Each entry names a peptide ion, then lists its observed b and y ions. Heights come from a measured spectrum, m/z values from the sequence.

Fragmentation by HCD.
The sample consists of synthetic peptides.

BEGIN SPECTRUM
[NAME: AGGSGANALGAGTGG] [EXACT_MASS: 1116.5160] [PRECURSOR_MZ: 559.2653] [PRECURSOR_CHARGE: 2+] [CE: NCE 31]
ProductMz, relative abundance, ion
133.061, 100, y2
273.119, 77, b4
401.178, 71, b6
419.188, 52, y6
234.108, 46, y3
699.342, 43, b9
827.401, 38, b11
756.363, 37, b10
532.273, 33, y7
186.087, 30, b3
586.258, 30, b8
129.066, 25, b2
291.130, 25, y4
515.221, 22, b7
330.141, 20, b5
362.167, 14, y5
END SPECTRUM

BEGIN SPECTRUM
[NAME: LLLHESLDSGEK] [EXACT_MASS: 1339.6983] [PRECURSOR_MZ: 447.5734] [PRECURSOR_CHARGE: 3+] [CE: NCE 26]
ProductMz, relative abundance, ion
557.772, 100, y10^2
614.314, 77, y11^2
501.230, 47, y9^2
535.236, 21, y5
420.209, 20, y4
864.395, 18, y8
227.175, 15, b2
147.113, 8, y1
735.352, 8, y7
693.393, 7, b6
648.320, 5, y6
1001.453, 4, y9
333.177, 3, y3
461.256, 3, b8^2
347.200, 2, b6^2
268.122, 2, y5^2
239.163, 1, b4^2
END SPECTRUM

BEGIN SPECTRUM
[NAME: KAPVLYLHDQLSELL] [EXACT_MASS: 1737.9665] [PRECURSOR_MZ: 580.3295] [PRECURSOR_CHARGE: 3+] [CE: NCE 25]
ProductMz, relative abundance, ion
747.901, 100, b13^2
804.443, 62, b14^2
132.102, 47, y1
245.186, 18, y2
639.864, 16, b11^2
683.380, 10, b12^2
583.322, 5, b10^2
200.139, 2, b2
785.492, 1, b7
672.408, 1, b6
396.261, 1, b4
509.345, 1, b5
922.551, 1, b8
374.229, 1, y3
END SPECTRUM

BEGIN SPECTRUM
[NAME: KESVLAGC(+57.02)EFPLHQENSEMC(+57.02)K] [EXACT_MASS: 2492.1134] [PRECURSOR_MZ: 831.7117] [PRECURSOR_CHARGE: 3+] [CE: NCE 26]
ProductMz, relative abundance, ion
863.417, 100, b15^2
1118.495, 68, y19^2
1025.445, 68, y17^2
933.384, 64, y15^2
968.903, 59, y16^2
1183.016, 55, y20^2
686.803, 44, y11^2
760.337, 41, y12^2
974.461, 34, b9
1028.476, 31, b18^2
628.366, 18, b6
581.734, 18, y9^2
307.143, 17, y2
438.184, 15, y3
1162.462, 15, y9
1174.011, 14, b20^2
734.866, 13, b13^2
147.113, 12, y1
258.145, 10, b2
END SPECTRUM

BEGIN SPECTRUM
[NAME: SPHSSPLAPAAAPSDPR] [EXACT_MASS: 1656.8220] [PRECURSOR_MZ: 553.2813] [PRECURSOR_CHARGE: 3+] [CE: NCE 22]
ProductMz, relative abundance, ion
544.280, 100, b12^2
571.283, 98, y5
441.227, 88, y9^2
777.389, 69, b8
508.762, 68, b11^2
272.172, 68, y2
473.243, 37, b10^2
642.321, 34, y6
286.145, 28, y5^2
713.358, 25, y7
437.725, 23, b9^2
389.198, 16, b8^2
784.395, 13, y8
881.448, 13, y9
321.664, 10, y6^2
1087.553, 9, b12
1016.516, 8, b11
737.376, 8, y15^2
185.092, 7, b2
175.119, 6, y1
END SPECTRUM

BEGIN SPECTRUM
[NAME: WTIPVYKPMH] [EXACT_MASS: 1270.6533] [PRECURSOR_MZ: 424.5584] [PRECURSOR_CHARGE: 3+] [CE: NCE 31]
ProductMz, relative abundance, ion
436.228, 100, y7^2
156.077, 75, y1
384.170, 55, y3
675.328, 34, y5
871.449, 26, y7
512.265, 14, y4
774.397, 12, y6
287.117, 7, y2
492.770, 3, y8^2
338.168, 3, y5^2
288.134, 2, b2
387.702, 2, y6^2
493.279, 2, b8^2
256.636, 1, y4^2
401.218, 1, b3
END SPECTRUM